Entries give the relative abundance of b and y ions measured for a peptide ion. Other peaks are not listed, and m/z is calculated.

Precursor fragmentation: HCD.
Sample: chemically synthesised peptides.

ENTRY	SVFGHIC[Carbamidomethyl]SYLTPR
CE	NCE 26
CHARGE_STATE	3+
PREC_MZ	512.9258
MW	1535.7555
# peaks
187.108, 18 = b2 | 272.172, 5 = y2 | 373.219, 10 = y3 | 486.303, 10 = y4 | 573.790, 14 = y9^2
602.301, 8 = y10^2 | 649.367, 3 = y5 | 675.835, 100 = y11^2 | 725.369, 2 = y12^2 | 736.399, 5 = y6
888.403, 2 = b8 | 896.429, 11 = y7 | 1009.514, 6 = y8 | 1051.467, 2 = b9

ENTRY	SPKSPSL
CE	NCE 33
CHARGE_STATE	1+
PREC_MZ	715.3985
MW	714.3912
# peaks
185.092, 22 = b2 | 219.134, 4 = y2 | 313.187, 39 = b3 | 316.187, 26 = y3 | 400.219, 100 = b4
403.219, 15 = y4 | 497.272, 5 = b5 | 531.314, 13 = y5 | 584.304, 4 = b6 | 628.366, 6 = y6

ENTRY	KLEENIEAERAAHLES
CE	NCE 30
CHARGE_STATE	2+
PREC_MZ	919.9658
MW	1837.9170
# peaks
242.186, 10 = b2 | 348.177, 3 = y3 | 371.229, 17 = b3 | 485.235, 29 = y4 | 500.271, 13 = b4
556.273, 6 = y5 | 614.314, 7 = b5 | 627.310, 6 = y6 | 670.334, 2 = y12^2 | 677.852, 5 = b12^2
727.398, 15 = b6 | 734.855, 3 = y13^2 | 746.381, 94 = b13^2 | 783.411, 18 = y7 | 799.376, 29 = y14^2
802.923, 87 = b14^2 | 855.918, 20 = y15^2 | 856.441, 19 = b7 | 867.444, 100 = b15^2 | 912.453, 14 = y8
927.478, 3 = b8 | 983.490, 32 = y9 | 1056.521, 4 = b9 | 1112.533, 49 = y10 | 1212.622, 3 = b10
1225.617, 16 = y11 | 1283.659, 4 = b11 | 1339.660, 15 = y12 | 1354.696, 12 = b12 | 1468.703, 6 = y13
1491.755, 1 = b13 | 1597.745, 2 = y14

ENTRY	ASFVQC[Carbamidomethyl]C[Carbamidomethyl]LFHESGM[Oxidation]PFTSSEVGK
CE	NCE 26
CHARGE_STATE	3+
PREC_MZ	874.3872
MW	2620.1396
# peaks
147.113, 6 = y1 | 159.076, 10 = b2 | 204.134, 25 = y2 | 303.203, 20 = y3 | 306.145, 59 = b3
405.213, 28 = b4 | 432.245, 3 = y4 | 476.243, 42 = y9^2 | 519.277, 9 = y5 | 533.272, 9 = b5
549.760, 2 = y10^2 | 606.309, 20 = y6 | 693.302, 2 = b6 | 707.357, 28 = y7 | 754.838, 12 = y14^2
762.324, 2 = b13^2 | 828.372, 18 = y15^2 | 835.842, 3 = b14^2 | 854.425, 10 = y8 | 884.914, 9 = y16^2
951.478, 100 = y9 | 964.930, 23 = y17^2 | 966.417, 3 = b8 | 1044.945, 50 = y18^2 | 1098.514, 3 = y10
1108.974, 50 = y19^2 | 1155.535, 10 = y11 | 1158.508, 33 = y20^2 | 1159.979, 14 = b20^2 | 1232.042, 6 = y21^2
1242.567, 8 = y12 | 1371.610, 8 = y13 | 1508.669, 3 = y14 | 1670.676, 3 = b14

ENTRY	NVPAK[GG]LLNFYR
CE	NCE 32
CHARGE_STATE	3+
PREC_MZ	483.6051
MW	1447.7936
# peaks
175.119, 16 = y1 | 214.119, 19 = b2 | 300.150, 6 = y4^2 | 338.182, 15 = y2 | 485.251, 24 = y3
534.303, 6 = y7^2 | 569.822, 7 = y8^2 | 599.294, 73 = y4 | 618.348, 100 = y9^2 | 712.378, 58 = y5
825.462, 68 = y6 | 1067.600, 33 = y7 | 1138.637, 25 = y8